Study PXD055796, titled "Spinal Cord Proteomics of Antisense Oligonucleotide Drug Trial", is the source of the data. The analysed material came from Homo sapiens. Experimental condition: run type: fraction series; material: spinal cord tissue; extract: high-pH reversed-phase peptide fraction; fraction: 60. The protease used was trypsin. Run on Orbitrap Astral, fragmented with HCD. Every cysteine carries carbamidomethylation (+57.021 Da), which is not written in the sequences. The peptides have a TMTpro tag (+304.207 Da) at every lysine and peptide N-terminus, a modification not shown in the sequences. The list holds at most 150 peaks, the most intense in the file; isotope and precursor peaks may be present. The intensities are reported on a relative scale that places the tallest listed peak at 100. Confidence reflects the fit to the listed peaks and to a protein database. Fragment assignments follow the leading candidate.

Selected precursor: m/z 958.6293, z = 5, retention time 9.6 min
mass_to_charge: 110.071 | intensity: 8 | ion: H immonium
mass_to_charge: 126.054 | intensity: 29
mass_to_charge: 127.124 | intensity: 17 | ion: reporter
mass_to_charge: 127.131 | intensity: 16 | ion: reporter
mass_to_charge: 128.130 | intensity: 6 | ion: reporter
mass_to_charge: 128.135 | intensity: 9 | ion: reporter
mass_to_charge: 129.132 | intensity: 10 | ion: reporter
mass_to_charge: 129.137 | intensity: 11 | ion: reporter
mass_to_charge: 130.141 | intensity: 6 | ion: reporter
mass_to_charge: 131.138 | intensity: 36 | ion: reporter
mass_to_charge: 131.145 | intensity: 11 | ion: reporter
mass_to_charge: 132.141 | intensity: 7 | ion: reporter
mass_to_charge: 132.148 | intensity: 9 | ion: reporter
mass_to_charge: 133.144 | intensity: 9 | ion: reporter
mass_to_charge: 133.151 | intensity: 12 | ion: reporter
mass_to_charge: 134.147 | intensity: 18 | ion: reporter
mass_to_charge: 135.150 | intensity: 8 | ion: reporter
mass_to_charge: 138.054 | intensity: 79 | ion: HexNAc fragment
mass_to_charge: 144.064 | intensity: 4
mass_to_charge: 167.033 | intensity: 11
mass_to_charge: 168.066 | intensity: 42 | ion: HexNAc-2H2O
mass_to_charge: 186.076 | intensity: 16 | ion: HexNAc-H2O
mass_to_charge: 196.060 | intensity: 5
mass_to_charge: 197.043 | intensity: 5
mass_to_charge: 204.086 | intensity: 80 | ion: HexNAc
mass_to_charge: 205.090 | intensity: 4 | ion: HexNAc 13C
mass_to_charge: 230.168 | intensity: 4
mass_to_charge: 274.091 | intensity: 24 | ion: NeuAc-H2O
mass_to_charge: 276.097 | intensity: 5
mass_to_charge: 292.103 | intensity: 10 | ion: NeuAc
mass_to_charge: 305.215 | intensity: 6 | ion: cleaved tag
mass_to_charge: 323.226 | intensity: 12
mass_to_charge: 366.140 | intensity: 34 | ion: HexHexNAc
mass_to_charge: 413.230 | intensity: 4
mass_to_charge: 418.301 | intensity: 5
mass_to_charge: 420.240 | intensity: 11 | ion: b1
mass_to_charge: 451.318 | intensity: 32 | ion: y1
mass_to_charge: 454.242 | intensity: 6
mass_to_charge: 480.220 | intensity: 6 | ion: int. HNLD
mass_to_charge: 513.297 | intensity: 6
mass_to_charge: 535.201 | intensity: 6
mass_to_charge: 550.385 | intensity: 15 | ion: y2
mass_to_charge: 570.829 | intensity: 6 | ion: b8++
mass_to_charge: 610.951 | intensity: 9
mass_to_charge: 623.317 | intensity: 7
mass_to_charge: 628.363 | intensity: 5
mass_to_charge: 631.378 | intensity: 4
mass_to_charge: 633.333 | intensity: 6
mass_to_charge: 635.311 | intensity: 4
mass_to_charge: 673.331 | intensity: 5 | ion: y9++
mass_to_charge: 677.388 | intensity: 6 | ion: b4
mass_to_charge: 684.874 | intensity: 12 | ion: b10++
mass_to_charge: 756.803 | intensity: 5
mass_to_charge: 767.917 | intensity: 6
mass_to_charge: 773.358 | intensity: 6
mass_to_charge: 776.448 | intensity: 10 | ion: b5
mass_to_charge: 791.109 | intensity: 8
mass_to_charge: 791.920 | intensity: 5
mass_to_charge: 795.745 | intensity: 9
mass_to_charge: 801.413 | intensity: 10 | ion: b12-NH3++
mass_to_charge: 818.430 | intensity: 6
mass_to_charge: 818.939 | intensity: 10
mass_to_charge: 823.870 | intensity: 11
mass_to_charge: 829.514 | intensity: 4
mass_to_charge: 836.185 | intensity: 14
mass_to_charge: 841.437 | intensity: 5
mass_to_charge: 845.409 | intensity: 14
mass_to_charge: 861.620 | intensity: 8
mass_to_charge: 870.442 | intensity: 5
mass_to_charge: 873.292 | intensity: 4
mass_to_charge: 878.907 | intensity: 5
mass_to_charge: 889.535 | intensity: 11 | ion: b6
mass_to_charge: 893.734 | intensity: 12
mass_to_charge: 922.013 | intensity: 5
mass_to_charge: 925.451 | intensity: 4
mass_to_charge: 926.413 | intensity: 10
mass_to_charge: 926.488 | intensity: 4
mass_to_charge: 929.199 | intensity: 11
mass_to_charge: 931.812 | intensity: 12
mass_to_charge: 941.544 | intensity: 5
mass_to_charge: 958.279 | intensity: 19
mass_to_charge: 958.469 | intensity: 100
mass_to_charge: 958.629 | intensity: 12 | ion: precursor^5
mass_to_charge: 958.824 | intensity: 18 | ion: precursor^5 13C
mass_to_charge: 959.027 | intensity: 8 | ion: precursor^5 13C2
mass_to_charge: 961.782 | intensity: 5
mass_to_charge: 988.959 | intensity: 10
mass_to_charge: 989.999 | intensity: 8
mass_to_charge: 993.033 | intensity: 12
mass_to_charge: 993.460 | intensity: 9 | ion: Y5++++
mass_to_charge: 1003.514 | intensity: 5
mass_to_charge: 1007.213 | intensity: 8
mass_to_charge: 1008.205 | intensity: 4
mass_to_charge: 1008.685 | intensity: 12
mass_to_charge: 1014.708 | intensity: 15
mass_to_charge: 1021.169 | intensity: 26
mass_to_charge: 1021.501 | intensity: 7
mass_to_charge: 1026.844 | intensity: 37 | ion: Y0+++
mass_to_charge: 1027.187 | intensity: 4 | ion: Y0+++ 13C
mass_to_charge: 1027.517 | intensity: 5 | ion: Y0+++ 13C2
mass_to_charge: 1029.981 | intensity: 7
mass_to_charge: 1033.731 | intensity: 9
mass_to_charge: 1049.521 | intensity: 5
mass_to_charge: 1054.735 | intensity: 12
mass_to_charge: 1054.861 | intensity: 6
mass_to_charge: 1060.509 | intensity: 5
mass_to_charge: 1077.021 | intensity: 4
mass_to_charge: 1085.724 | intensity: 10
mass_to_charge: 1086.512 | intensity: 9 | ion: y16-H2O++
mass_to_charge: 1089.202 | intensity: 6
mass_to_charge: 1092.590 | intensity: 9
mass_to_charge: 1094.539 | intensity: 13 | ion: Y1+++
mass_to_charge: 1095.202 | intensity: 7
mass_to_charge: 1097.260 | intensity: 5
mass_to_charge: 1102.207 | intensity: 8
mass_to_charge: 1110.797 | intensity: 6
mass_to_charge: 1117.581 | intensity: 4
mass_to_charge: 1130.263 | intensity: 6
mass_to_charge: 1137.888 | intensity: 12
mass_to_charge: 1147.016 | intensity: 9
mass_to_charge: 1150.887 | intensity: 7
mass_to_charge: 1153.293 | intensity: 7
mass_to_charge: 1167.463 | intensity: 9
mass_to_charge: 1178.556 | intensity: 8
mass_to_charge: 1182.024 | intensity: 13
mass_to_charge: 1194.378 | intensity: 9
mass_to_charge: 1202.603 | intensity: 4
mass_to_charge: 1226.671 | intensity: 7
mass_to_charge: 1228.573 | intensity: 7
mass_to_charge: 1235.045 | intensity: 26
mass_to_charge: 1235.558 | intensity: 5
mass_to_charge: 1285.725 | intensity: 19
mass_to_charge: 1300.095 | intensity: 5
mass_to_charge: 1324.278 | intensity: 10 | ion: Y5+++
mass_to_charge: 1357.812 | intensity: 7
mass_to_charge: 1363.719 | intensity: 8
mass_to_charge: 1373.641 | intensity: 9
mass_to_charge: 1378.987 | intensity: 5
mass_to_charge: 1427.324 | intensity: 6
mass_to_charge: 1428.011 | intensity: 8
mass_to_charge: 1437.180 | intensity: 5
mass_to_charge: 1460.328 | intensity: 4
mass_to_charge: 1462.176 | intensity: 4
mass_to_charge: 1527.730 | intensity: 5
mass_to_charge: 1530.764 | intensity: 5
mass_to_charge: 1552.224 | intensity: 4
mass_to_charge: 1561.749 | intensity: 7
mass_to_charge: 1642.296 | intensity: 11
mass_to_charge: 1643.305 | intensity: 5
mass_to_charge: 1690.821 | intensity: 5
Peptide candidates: {"DGSIVIHNLDYSDN(HexNAc3Hex5NeuAc1)GTFTCDVK": "90%"}
Chemical formula: C186[13C]14H316N34[15N]4O93S; Monoisotopic mass: 4788.1238 Da; Error: -2.8 ppm; Bonds covered: 9 of 21; Taxon: Homo sapiens